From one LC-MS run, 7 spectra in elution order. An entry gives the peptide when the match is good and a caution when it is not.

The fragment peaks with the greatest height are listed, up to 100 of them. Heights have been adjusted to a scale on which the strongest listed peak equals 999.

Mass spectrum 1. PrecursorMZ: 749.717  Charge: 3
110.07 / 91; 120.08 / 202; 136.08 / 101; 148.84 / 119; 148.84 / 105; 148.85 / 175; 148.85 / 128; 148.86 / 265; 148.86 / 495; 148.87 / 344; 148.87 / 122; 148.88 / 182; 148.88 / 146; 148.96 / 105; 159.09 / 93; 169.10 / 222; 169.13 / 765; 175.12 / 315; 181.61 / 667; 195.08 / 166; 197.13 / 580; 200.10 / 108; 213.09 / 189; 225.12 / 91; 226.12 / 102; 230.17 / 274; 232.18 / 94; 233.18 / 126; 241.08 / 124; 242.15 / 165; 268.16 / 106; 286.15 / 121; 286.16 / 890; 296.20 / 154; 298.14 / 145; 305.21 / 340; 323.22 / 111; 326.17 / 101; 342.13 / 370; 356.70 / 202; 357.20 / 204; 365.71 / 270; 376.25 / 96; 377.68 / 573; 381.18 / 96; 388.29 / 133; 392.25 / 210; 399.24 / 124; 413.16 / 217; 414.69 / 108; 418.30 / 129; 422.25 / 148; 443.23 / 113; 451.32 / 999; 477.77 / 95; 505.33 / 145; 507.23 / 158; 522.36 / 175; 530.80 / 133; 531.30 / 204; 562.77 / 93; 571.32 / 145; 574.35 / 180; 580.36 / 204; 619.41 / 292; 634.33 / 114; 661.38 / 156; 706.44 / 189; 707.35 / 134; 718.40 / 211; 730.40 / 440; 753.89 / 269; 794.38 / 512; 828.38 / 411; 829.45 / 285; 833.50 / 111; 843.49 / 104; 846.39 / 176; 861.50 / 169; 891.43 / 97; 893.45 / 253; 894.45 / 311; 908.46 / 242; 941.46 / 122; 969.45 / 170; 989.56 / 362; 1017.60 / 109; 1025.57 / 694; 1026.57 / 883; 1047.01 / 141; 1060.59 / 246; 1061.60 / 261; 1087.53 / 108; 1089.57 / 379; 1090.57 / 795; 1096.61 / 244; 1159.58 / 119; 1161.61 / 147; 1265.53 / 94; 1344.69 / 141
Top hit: (+304.21)-SLS(+79.97)SSLQAPVVSTVGM(+15.99)QR
ID confidence: high, 98%
Molecular formula: C85[13C]7H161N24[15N]2O34PS; Calculated mass: 2246.1302 Da; Backbone bonds with an ion: 10 of 17
Identified fragments: 1026.57 y(10)-64 13C | 1025.57 y(10)-64 | 794.38 y(7) | 828.38 b(5)-18 | 1089.57 y(10) | 989.56 b(7)-98 | 305.21 cleaved tag | 175.12 y(1) | 829.45 y(8)-64 | 1061.60 b(8)-98 13C | 893.45 y(8) | 1060.59 b(8)-98 | 1096.61 y(11)-64 | 392.25 b(1) | 574.35 b(3)-98 | 846.39 b(5) | 861.50 b(6)-98 | 507.23 y(4) | 661.38 b(4)-98 | 505.33 b(2) | 707.35 y(6) | 941.46 b(6)-18 | 286.15 y(2)-17 | 443.23 y(4)-64 | 1087.53 b(7)

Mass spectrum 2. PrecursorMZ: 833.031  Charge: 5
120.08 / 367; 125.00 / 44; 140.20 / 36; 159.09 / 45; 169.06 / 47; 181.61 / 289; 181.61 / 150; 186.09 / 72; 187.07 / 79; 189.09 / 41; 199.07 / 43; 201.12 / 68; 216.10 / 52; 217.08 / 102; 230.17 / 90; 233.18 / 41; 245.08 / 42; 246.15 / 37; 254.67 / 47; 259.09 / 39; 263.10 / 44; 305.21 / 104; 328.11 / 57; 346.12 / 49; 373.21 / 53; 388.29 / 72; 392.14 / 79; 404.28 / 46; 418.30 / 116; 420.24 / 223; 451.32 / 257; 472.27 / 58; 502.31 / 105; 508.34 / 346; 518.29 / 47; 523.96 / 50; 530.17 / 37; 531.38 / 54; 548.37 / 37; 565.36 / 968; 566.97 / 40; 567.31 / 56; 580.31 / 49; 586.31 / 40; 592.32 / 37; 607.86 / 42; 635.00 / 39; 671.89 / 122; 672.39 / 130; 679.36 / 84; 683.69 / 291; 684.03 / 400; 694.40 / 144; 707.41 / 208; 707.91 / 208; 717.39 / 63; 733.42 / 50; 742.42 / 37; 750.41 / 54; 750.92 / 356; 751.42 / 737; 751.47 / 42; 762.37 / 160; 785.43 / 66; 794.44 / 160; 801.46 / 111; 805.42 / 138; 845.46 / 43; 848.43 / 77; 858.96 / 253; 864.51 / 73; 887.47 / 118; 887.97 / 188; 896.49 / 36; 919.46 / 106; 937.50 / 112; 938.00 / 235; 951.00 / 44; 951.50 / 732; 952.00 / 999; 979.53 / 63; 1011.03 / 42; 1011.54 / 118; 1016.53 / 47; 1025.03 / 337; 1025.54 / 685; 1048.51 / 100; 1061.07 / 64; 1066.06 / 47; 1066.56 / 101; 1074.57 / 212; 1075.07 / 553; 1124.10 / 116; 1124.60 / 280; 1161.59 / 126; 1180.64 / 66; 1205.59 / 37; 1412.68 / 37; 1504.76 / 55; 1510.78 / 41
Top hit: (+304.21)-LIAASSRPNQASSEGQFVVLSSSQSEESDLGEGGK(+304.21) picked at isotope +1
ID confidence: high, 98%
Molecular formula: C163[13C]14H289N45[15N]4O65; Calculated mass: 4159.1166 Da; Backbone bonds with an ion: 23 of 34
Identified fragments: 952.00 b(16)(2+) 13C | 565.36 y(3) | 751.42 y(5) | 951.50 b(16)(2+) | 1025.54 b(17)(2+) 13C | 1075.07 b(18)(2+) 13C | 120.08 immonium F | 750.92 b(12)(2+) | 508.34 y(2) | 1025.03 b(17)(2+) | 1124.60 b(19)(2+) 13C | 451.32 y(1) | 858.96 b(14)(2+) | 1074.57 b(18)(2+) | 707.41 b(11)(2+) | 707.91 b(11)(2+) 13C | 887.97 b(15)(2+) 13C | 794.44 b(13)(2+) | 694.40 y(4) | 672.39 b(10)(2+) 13C | 671.89 b(10)(2+) | 887.47 b(15)(2+) | 418.30 b(1) | 1124.10 b(19)(2+) | 502.31 b(7)(2+) | 305.21 cleaved tag | 217.08 int. SE | 1066.56 y(8) | 187.07 int. EG | 864.51 y(6) | 186.09 int. GQ | 201.12 int. LS | 1180.64 b(20)(2+) | 785.43 b(13)-18(2+) | 979.53 y(7) | 328.11 int. SEE-18 | 531.38 b(2) | 216.10 int. SQ | 733.42 y(5)-18 | 346.12 int. SEE | 169.06 int. EG-18 | 1066.06 b(18)-17(2+) | 254.67 y(2)(2+) | 1016.53 b(17)-17(2+) | 199.07 int. SE-18 | 607.86 b(9)(2+) | 189.09 int. SE-28 | 259.09 int. EE

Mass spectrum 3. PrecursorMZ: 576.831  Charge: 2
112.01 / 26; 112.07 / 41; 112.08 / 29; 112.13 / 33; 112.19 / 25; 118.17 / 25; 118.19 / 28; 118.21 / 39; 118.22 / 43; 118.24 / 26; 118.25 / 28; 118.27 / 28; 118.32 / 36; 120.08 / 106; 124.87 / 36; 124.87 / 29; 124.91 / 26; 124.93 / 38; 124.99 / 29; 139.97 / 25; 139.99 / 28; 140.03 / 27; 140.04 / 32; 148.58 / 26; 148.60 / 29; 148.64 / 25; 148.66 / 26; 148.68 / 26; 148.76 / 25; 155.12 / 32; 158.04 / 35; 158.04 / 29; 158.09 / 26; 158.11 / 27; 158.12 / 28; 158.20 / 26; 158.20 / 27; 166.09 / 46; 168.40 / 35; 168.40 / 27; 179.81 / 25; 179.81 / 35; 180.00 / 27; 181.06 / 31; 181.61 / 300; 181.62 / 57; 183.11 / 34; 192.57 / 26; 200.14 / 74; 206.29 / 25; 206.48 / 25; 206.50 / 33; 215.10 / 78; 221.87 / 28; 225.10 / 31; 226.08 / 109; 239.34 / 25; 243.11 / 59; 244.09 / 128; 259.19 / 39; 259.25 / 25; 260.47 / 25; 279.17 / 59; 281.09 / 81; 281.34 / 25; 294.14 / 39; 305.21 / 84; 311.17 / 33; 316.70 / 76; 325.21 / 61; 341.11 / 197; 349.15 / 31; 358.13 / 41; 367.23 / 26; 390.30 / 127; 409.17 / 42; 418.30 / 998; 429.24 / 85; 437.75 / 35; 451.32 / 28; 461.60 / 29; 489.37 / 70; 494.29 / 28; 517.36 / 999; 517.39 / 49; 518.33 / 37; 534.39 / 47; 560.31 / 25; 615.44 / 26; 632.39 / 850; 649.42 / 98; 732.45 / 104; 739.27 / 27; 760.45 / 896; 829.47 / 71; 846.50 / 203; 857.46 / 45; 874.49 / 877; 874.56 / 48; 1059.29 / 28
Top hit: (+304.21)-LVDQNIF
ID confidence: high, 98%
Molecular formula: C47[13C]7H86N10[15N]2O15; Calculated mass: 1151.6511 Da; Backbone bonds with an ion: 6 of 6; Cleavage: one end was not made by the enzyme
Identified fragments: 517.36 b(2) | 418.30 b(1) | 760.45 b(4) | 874.49 b(5) | 632.39 b(3) | 846.50 a(5) | 244.09 int. DQ | 390.30 a(1) | 120.08 immonium F | 732.45 a(4) | 305.21 cleaved tag | 215.10 int. VD | 489.37 a(2) | 279.17 y(2) | 243.11 int. QN | 166.09 y(1) | 857.46 b(5)-17 | 358.13 int. DQN

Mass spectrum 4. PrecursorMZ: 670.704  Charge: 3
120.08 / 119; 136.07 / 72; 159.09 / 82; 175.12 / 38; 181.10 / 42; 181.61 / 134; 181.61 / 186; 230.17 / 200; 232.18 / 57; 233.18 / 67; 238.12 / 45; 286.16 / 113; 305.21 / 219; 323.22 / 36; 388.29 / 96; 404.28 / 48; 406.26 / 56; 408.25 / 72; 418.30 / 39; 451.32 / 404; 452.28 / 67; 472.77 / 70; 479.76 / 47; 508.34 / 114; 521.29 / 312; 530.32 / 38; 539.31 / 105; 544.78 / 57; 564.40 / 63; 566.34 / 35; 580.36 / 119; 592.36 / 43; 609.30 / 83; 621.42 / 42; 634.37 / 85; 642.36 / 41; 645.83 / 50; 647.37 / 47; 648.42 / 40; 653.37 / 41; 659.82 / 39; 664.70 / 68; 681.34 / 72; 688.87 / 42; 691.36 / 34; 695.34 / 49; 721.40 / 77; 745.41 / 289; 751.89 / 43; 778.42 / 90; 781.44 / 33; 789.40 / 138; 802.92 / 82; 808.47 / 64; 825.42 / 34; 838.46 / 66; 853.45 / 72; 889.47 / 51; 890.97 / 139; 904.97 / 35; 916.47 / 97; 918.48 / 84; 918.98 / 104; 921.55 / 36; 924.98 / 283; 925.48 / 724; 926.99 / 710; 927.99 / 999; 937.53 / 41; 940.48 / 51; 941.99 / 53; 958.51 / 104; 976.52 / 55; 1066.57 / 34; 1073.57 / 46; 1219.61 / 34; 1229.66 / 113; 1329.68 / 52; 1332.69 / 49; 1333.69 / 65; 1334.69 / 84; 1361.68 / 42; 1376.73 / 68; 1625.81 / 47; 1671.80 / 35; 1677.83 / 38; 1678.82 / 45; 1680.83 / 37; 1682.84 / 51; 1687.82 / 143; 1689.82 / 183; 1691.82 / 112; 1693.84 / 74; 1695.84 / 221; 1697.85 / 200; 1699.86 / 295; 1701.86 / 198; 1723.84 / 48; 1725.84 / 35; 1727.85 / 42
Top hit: (+304.21)-TDIFGVEETAIGK(+304.21) with a sodium ion in place of a proton (+21.982 Da) (unlocalised)
ID confidence: fairly high, 90%
Identified fragments: 451.32 y(1) | 521.29 b(2) | 745.41 y(11)(2+) | 305.21 cleaved tag | 120.08 immonium F | 508.34 y(2) | 1229.66 y(9) | 634.37 b(3) | 802.92 y(12)(2+) | 472.77 y(6)(2+) | 664.70 prec-18(3+) | 1376.73 y(10) | 838.46 b(5) | 406.26 b(1) | 1073.57 y(7) | 621.42 y(3) | 688.87 y(10)(2+) | 937.53 b(6) | 1066.57 b(7) | 781.44 b(4)

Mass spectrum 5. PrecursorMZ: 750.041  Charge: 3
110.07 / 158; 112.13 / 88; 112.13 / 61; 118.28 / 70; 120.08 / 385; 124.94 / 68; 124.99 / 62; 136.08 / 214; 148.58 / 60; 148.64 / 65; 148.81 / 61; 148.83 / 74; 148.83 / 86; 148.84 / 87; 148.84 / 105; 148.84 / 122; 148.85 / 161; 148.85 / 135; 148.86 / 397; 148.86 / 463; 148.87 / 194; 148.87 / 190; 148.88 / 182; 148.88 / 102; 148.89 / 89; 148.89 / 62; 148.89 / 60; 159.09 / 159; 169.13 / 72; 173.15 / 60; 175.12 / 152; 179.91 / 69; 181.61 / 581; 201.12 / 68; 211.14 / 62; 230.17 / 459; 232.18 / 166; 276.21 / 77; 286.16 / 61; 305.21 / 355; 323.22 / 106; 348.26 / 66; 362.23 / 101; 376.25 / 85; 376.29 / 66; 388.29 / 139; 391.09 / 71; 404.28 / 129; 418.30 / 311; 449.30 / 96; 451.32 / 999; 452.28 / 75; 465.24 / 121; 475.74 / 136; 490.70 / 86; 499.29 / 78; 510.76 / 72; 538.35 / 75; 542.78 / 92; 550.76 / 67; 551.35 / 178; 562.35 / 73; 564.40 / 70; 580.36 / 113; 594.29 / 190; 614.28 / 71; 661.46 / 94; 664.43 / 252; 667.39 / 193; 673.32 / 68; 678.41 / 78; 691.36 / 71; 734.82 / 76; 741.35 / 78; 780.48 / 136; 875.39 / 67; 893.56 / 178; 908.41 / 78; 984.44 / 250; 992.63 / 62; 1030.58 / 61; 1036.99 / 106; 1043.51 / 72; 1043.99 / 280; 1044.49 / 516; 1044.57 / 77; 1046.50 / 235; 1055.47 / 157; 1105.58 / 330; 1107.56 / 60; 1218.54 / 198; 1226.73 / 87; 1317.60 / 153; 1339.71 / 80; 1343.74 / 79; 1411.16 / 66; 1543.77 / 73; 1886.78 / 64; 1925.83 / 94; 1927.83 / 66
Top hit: none found

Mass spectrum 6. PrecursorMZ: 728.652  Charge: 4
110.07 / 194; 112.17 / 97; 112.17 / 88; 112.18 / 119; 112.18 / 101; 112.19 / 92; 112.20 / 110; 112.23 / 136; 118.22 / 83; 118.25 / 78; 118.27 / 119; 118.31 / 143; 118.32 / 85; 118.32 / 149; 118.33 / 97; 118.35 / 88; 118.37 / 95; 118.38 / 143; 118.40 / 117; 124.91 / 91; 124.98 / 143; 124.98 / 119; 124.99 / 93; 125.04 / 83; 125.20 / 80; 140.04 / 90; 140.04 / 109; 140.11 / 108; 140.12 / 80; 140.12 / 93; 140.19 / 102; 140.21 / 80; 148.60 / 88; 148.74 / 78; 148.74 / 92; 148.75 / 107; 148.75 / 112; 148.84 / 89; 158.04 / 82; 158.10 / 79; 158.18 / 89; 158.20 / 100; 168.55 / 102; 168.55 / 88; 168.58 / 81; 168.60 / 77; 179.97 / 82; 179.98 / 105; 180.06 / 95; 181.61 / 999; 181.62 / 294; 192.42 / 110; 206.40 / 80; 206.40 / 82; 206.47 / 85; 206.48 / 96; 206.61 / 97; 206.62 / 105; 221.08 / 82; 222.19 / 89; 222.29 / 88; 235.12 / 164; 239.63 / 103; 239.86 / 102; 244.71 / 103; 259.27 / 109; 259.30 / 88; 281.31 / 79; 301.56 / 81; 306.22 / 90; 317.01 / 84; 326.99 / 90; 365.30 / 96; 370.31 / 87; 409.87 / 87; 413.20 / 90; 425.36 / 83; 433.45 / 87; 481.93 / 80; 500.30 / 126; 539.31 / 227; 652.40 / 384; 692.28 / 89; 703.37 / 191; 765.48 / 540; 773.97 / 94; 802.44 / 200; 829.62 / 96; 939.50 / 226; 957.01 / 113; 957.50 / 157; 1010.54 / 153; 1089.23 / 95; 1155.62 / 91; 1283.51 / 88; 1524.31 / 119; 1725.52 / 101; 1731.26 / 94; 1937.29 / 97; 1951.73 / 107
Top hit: (+304.21)-YALLPHLYTLFHQAHVAGETVAR
ID confidence: fairly high, 90%
Molecular formula: C130[13C]7H208N34[15N]2O34; Calculated mass: 2910.5829 Da; Backbone bonds with an ion: 8 of 22
Identified fragments: 765.48 b(4) | 652.40 b(3) | 539.31 b(2) | 939.50 y(9) | 802.44 y(8) | 110.07 immonium H | 703.37 y(7) | 1010.54 y(10) | 500.30 b(6)(2+) | 957.01 y(17)(2+)

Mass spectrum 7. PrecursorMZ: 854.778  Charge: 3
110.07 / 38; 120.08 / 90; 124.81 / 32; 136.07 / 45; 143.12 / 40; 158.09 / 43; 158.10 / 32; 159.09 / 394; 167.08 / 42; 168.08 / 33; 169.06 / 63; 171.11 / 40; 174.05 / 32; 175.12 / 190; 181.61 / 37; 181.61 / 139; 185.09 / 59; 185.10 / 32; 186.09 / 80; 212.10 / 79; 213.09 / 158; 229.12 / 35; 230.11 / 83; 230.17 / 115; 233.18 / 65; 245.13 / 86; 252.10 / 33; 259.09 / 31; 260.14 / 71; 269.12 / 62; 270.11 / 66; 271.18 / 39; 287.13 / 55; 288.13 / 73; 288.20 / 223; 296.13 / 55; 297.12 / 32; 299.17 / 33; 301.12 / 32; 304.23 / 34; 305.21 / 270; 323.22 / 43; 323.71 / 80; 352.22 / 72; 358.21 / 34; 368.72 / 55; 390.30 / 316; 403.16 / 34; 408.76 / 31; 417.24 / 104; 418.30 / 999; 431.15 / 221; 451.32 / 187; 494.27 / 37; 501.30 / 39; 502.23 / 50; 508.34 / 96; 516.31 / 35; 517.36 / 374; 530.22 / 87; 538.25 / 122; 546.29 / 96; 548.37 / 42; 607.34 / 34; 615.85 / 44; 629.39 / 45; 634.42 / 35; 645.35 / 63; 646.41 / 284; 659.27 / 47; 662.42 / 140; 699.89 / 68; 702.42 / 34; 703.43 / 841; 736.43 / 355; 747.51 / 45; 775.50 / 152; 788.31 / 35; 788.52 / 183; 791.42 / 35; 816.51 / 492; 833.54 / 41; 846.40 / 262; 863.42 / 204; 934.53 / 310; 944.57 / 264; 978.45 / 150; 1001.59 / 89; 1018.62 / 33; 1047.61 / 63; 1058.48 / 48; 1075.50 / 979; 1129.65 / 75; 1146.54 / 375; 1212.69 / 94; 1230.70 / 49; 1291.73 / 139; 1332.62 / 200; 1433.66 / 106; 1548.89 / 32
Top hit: (+304.21)-LVEGLQGQTWAPDW(+31.99)VEELR
ID confidence: fairly high, 90%
Molecular formula: C109[13C]7H177N27[15N]2O36; Calculated mass: 2561.3087 Da; Backbone bonds with an ion: 18 of 18
Identified fragments: 418.30 b(1) | 1075.50 y(8) | 703.43 b(4) | 816.51 b(5) | 159.09 immonium W | 1146.54 y(9) | 517.36 b(2) | 390.30 a(1) | 646.41 b(3) | 305.21 cleaved tag | 944.57 b(6) | 846.40 y(6)-17 | 288.20 y(2) | 431.15 int. PDW(+31.99) | 863.42 y(6) | 1332.62 y(10) | 175.12 y(1) | 788.52 a(5) | 213.09 int. PD | 978.45 y(7) | 538.25 y(8)(2+) | 1433.66 y(11) | 417.24 y(3) | 546.29 y(4) | 1212.69 b(9)-18 | 1001.59 b(7) | 530.22 int. PDW(+31.99)V | 230.11 int. QT | 186.09 int. QG | 212.10 int. QT-18 | 1129.65 b(8) | 288.13 int. TW | 260.14 int. TW-28 | 645.35 y(5) | 269.12 int. GQT-18 | 185.09 int. PD-28 | 287.13 int. GQT | 1230.70 b(9) | 1058.48 y(8)-17 | 659.27 int. PDW(+31.99)VE | 158.09 y(1)-17 | 143.12 int. GL-28 | 171.11 int. GL | 271.18 y(2)-17 | 788.31 int. PDW(+31.99)VEE | 229.12 int. VE | 299.17 int. GLQ | 259.09 int. EE

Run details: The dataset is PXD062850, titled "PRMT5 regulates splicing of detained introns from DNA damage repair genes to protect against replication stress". The material is from Homo sapiens. The study asks why Merkel cell carcinoma cells are sensitive to PRMT5 inhibition. Cells were treated with a PRMT5 inhibitor for 4, 8 or 12 days and profiled by multiplexed TMT proteomics, alongside CRISPR screening and transcriptome analysis of detained intron splicing. Experimental condition: material: Merkel cell carcinoma cells. Digested with trypsin. Run on Orbitrap Eclipse, fragmented with HCD.